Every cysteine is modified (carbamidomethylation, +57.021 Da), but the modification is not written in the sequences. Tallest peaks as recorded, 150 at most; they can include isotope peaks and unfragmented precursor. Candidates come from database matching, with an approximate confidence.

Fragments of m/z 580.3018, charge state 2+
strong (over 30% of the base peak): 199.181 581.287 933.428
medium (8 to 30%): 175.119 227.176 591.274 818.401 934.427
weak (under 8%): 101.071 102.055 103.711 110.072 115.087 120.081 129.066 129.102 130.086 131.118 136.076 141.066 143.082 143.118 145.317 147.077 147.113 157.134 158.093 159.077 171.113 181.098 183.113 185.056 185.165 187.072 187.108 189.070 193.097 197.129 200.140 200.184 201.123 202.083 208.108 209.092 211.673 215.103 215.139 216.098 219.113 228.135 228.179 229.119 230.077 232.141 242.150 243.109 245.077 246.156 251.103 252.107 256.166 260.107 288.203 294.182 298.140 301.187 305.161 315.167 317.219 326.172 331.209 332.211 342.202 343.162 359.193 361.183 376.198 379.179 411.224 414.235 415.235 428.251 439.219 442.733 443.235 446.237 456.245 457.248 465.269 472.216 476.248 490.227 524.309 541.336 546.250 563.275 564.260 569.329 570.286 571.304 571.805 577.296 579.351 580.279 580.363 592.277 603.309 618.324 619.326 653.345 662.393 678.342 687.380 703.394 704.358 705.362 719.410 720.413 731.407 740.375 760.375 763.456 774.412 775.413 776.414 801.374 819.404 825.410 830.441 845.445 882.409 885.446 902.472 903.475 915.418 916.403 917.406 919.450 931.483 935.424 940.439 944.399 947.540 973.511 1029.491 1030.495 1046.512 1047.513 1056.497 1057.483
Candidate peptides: {"IIDNITEEGR": "confident, 99%"}
Modifications: none | Elemental formula: C48H82N14O19 | Precursor error: +0.8 ppm | Cleavages seen: 9 of 9 | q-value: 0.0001 | Order not shown by the fragments: none
Labelled peaks:
102.055: immonium E
158.093: y1-NH3
159.077: int(EG-CO)
175.119: y1
187.072: int(EG)
197.129: int(IT-H2O)
199.181: a2
200.140: int(NI-CO)
200.184: a2 isotope
201.123: int(ID-CO)
215.139: int(IT)
227.176: b2
228.135: int(NI)
228.179: b2 isotope
229.119: int(ID)
232.141: y2
342.202: b3
361.183: y3
428.251: a4
439.219: b4-NH3
456.245: b4
457.248: b4 isotope
472.216: y4-H2O
490.227: y4
541.336: a5
569.329: b5
591.274: y5
592.277: y5 isotope
653.345: b6-NH3
704.358: y6
705.362: y6 isotope
801.374: y7-NH3
818.401: y7
819.404: y7 isotope
915.418: y8-H2O
916.403: y8-NH3
917.406: y8-NH3 isotope
933.428: y8
934.427: y8 isotope
935.424: y8 2nd isotope
1029.491: y9-NH3
1030.495: y9-NH3 isotope
1046.512: y9
1047.513: y9 isotope
Likely interfering peptide: DNINIDEATR, charge 2, m/z 580.78; its peaks: b2 230.077, b3 343.162, y4 476.248, b5 570.286, y8 931.483

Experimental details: Derived from Mus musculus. The digesting enzyme was trypsin. Peptides were fragmented with HCD and the spectra were recorded on Q Exactive HF.